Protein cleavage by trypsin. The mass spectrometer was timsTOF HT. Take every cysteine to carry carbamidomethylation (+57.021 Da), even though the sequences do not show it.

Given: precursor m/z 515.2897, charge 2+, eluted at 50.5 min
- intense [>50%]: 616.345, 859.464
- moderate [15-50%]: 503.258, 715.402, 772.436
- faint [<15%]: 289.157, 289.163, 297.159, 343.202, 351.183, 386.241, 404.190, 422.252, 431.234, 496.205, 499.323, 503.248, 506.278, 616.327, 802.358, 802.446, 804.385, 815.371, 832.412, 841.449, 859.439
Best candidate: GLSGVLVDNR
Chance of being right: 99%
Runners-up: none close
Modifications: none; Mass error: +3.3 ppm; Share of listed intensity explained: 64%; Measured neutral mass: 1028.565 Da; Order taken from the database: G1-L2, G4-V5, N9-R10
Fragment ions: {"y2": 289.16, "b4-H2O": 297.16, "y3": 404.19, "y4": 503.26, "y5": 616.35, "y7": 772.44, "y8-H2O": 841.45, "y8": 859.46}